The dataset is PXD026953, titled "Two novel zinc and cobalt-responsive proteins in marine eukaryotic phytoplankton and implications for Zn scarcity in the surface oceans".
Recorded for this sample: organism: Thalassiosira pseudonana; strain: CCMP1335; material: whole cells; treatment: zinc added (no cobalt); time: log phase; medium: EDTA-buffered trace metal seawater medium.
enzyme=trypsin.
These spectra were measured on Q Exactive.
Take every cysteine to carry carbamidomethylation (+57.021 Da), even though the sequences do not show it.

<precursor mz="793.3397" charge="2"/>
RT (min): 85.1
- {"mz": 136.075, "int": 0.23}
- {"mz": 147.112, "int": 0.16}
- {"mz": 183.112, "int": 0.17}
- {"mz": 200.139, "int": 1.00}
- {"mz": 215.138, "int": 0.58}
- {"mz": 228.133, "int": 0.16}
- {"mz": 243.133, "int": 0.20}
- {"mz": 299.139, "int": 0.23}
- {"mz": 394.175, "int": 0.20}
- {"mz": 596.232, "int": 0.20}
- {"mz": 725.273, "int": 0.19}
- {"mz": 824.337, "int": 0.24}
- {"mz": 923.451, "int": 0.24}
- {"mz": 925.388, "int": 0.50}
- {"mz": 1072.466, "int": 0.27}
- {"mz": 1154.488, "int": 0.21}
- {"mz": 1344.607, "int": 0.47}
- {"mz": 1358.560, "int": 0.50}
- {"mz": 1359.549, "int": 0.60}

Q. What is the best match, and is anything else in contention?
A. NLDGNFTVESDSCK
Posterior probability: 99%

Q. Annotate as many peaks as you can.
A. 147.112 [y_1], 200.139 [a_2], 228.133 [b_2], 394.175 [y_3], 596.232 [y_5], 725.273 [y_6], 824.337 [y_7], 925.388 [y_8], 1072.466 [y_9], 1358.560 [y_12]

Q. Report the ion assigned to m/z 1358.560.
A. m/z 1358.560 represents y_12, namely the last 12 residues (DGNFTVESDSCK), charge 1+.

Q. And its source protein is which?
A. inositol-3-phosphate synthase (THAPSDRAFT_36788, B8CA22, Thalassiosira pseudonana), residues 6 to 19.